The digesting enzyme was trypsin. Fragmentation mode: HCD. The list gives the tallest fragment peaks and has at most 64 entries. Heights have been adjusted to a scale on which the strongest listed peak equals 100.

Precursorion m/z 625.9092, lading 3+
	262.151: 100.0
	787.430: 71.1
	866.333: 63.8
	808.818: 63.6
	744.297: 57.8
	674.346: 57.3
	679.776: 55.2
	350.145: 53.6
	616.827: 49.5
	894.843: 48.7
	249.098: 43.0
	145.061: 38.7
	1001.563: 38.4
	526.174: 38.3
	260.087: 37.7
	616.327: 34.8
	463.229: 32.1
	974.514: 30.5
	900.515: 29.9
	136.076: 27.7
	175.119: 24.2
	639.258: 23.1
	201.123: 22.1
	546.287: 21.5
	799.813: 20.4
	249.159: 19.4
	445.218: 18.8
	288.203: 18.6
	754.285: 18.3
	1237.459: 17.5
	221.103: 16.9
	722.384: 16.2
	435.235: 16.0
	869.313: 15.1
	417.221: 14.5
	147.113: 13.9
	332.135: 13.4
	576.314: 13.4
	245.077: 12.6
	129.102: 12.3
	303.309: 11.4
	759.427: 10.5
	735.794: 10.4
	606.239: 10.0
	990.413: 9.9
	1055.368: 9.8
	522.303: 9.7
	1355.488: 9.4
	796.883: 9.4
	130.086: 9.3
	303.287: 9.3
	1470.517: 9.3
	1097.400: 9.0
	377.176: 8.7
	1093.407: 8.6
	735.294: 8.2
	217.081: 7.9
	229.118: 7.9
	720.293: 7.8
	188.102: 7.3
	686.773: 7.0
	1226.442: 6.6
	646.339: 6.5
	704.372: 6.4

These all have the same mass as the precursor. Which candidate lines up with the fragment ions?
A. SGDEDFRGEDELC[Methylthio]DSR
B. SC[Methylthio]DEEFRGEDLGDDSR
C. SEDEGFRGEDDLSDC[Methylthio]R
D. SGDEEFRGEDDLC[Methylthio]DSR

Choice D (SGDEEFRGEDDLC[Methylthio]DSR).

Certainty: 0.99
Matched peaks: 262.151: y2, 866.333: y14(2+), 808.818: y13(2+), 744.297: y12(2+), 679.776: y11(2+), 894.843: y15(2+), 145.061: b2, 526.174: y4, 260.087: b3, 175.119: y1, 639.258: y5, 201.123: internal DL-CO, 799.813: y13-H2O(2+), 754.285: y6, 1237.459: b11, 869.313: y7, 245.077: internal DE, 735.794: y12-H2O(2+) iso1, 606.239: y10(2+), 1055.368: y9, 377.176: y3, 735.294: y12-H2O(2+), 217.081: internal DE-CO, 229.118: internal DL